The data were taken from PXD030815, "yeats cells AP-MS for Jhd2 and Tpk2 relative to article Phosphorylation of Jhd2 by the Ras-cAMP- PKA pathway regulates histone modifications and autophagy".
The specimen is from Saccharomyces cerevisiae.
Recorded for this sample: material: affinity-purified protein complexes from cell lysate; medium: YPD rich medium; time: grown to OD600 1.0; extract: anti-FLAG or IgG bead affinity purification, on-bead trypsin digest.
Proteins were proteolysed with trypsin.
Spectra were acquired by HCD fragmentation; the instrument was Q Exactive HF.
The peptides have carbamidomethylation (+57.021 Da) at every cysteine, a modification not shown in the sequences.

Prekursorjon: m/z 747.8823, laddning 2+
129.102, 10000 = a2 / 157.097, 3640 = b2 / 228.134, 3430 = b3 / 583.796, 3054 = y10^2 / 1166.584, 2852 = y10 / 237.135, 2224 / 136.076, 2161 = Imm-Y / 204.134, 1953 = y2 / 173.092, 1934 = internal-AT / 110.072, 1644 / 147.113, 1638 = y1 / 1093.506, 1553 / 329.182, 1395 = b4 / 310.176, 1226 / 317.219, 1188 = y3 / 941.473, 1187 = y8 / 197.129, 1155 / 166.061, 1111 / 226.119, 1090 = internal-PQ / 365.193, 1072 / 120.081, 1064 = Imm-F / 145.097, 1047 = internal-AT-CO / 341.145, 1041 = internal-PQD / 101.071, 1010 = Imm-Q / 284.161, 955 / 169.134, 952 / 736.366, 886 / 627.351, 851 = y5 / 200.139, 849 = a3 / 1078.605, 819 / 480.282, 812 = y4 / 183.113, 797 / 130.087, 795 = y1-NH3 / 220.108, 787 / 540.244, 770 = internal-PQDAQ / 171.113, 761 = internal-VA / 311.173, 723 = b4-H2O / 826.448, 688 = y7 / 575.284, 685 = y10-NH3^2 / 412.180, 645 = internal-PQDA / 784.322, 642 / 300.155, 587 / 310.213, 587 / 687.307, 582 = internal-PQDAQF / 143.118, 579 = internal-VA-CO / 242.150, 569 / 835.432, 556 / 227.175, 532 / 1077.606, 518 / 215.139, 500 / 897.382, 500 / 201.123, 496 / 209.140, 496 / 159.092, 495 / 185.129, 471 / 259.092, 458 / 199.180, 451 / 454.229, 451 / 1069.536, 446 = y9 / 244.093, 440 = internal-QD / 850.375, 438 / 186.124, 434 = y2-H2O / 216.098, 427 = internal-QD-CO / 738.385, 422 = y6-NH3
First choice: GVATPQDAQFYLGK (prob. 0.99)
Mods: none | Matched intensity: 68% | Bonds covered: 11 of 13 | Protein: Large ribosomal subunit protein eL33A (RPL33A, P05744) | Location: 34-47 | Measured neutral mass: 1493.750 Da | Specificity: one end was not made by the enzyme